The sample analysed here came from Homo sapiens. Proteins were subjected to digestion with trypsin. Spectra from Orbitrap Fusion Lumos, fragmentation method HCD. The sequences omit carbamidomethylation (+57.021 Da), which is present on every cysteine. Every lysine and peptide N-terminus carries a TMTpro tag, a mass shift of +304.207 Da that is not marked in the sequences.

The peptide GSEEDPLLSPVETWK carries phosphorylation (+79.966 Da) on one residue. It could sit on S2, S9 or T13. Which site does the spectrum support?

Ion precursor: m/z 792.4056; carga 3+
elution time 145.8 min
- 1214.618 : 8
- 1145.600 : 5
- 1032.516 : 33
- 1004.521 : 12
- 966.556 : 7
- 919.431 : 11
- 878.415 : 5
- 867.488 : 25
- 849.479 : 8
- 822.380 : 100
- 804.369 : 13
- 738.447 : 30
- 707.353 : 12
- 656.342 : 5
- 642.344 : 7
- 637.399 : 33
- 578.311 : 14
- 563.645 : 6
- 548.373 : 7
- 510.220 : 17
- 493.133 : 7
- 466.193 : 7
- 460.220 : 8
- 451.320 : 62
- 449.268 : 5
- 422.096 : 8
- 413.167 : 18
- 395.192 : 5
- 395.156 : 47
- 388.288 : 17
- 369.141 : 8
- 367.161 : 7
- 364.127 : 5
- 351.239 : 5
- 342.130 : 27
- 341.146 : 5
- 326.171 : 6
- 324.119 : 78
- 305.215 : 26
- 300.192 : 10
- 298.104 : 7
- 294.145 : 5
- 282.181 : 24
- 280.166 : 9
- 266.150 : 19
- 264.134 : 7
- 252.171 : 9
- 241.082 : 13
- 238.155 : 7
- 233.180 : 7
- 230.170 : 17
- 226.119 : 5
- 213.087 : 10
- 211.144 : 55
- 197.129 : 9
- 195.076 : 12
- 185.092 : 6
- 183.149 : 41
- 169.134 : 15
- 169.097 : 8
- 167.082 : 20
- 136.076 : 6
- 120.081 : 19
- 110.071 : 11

The modification is on S9: GSEEDPLLS(+79.97)PVETWK. Looking at y3+ at 738.447, y4+ at 867.488 and y5+ at 966.556, the match is with S9, not with T13. S9, not S2, is consistent with b3+ at 578.311, b5+ at 822.380 and b7+ at 1032.516.

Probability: 99%
Peaks accounted for: cleaved tag = 305.215; internal EDP-H2O = 324.119; internal DPL = 326.171; internal EDP = 342.130; internal S(+79.97)PV = 364.127; b2+ = 449.268; y1+ = 451.320; b3+ = 578.311; y2+ = 637.399; b4+ = 707.353; y3+ = 738.447; b5-H2O+ = 804.369; b5+ = 822.380; y4-H2O+ = 849.479; y4+ = 867.488; b6+ = 919.431; y5+ = 966.556; a7+ = 1004.521; b7+ = 1032.516; b8+ = 1145.600; b9-H3PO4+ = 1214.618